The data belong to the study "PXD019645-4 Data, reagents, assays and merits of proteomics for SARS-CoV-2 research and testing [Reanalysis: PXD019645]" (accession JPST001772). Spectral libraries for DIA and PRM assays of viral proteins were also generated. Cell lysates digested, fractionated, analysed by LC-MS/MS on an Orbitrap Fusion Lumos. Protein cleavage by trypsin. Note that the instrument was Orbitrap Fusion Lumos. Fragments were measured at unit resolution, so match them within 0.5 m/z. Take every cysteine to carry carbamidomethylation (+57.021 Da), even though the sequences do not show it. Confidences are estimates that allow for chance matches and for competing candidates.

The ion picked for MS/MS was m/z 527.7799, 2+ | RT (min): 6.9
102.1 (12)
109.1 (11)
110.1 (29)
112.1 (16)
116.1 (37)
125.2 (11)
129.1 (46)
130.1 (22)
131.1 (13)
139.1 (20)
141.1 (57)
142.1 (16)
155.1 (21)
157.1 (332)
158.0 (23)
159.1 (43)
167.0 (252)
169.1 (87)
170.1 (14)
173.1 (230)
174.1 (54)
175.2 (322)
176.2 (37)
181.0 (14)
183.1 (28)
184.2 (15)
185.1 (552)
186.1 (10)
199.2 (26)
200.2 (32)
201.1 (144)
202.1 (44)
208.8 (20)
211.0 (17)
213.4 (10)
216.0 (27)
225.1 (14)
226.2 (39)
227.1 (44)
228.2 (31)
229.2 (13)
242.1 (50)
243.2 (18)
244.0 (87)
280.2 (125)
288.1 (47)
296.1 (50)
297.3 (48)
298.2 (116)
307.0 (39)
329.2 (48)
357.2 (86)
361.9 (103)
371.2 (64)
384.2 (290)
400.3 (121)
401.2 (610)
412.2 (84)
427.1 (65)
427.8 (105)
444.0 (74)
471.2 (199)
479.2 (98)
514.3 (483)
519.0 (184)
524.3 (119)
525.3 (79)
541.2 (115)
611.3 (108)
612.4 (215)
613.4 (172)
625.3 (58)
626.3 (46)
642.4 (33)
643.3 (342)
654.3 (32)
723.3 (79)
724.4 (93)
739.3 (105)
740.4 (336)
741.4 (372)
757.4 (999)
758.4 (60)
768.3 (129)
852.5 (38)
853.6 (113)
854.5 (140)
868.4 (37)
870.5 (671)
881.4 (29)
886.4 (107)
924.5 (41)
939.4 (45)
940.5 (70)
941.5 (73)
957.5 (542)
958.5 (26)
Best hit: [Gln->pyro-Glu]-QGENIEIIR
Probability: 75%
Alternatives: [Gln->pyro-Glu]-QGENEIIIR [25%]
The peaks leave doubt about the order of one residue pair.
Observed mass: 1053.545 Da
Assignments for the leading candidate: 175.2 y1, 288.1 y2, 401.2 y3, 643.3 y5, 757.4 y6, 886.4 y7, 169.1 b2, 298.2 b3, 412.2 b4, 654.3 b6, 157.1 y1-H2O, 625.3 y5-H2O, 868.4 y7-H2O, 280.2 b3-H2O, 141.1 a2, 384.2 y3-NH3 or a4, 739.3 y6-H2O or a7, 519.0 p-H2O++, 758.4 y6 M+1